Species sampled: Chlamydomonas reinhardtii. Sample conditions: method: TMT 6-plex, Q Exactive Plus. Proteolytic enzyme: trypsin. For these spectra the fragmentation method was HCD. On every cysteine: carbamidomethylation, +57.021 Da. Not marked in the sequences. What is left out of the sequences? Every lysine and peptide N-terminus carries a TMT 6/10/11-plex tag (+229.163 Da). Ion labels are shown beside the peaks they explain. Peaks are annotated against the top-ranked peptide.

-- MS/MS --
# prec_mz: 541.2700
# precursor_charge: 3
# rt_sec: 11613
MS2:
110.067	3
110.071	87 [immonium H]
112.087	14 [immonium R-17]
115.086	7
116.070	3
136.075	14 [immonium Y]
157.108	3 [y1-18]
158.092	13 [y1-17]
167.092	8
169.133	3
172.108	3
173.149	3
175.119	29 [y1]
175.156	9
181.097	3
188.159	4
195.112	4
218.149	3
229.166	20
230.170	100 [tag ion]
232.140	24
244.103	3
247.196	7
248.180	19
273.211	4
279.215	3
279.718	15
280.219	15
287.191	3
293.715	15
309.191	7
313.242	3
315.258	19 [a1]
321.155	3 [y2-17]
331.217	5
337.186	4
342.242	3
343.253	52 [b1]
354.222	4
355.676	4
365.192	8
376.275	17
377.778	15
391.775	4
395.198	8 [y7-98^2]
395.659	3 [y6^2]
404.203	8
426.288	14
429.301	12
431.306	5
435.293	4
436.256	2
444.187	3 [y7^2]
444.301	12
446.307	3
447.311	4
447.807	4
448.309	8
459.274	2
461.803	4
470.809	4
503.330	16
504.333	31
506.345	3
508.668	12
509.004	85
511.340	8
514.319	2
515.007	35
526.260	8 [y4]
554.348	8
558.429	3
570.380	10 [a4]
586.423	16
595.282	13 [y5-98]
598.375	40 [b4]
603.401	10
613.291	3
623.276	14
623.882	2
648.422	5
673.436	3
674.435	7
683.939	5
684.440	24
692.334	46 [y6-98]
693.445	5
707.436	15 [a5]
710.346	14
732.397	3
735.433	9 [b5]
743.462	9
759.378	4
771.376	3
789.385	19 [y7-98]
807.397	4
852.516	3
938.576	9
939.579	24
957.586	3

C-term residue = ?
Residue: arginine (R).

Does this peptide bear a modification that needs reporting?
Yes. Mods: phosphorylation on S8.

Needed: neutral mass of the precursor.
The value is 1620.788 Da, the product of (m/z − 1.00728) and 3.

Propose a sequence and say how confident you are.
* LPTGHPPS(+79.97)STYR (probable, 95%)

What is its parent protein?
Uncharacterized protein (CHLRE_03g200950v5, A8IXN7), residues 74 to 85.

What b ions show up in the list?
b1, b4 and b5.

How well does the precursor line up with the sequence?
Theory gives m/z 541.2694; the error is then +1.1 ppm.

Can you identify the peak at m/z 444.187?
Peak m/z 444.187 -> y7^2: the last 7 residues (PPSSTYR), charge 2+.